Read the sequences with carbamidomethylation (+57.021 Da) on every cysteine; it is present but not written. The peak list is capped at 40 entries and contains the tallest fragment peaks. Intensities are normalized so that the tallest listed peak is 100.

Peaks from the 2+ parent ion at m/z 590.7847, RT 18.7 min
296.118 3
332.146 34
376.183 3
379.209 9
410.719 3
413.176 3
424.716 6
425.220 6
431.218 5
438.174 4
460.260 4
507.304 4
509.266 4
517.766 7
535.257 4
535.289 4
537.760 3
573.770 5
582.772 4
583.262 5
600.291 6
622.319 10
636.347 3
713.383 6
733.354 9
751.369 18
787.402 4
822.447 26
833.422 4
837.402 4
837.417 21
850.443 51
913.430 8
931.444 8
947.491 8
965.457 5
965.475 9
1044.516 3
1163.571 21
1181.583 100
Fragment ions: {"413.176": "b4-H2O", "460.260": "y4-H2O", "535.289": "y5", "622.319": "y6", "733.354": "y7-NH3", "837.417": "y8", "965.475": "y9"}
Peptide call: NTQSQSGMISK (good, 90%)
Modified residues: none
Calculated monoisotopic mass: 1179.5554 Da
Backbone bonds with an ion: 4 of 10
Protein match: DUF4377 domain-containing protein (D1632_14285, A0A3M7L7L4)
Species: Chryseobacterium nematophagum
Observed mass: 1179.555 Da

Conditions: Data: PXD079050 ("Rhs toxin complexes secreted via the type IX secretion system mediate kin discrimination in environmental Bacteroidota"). Species of origin: Chryseobacterium nematophagum. Recorded for this sample: material: culture supernatant (secreted proteins); genotype: wild type; time: overnight culture; extract: TCA precipitation. The protease here was trypsin. Which instrument? timsTOF HT.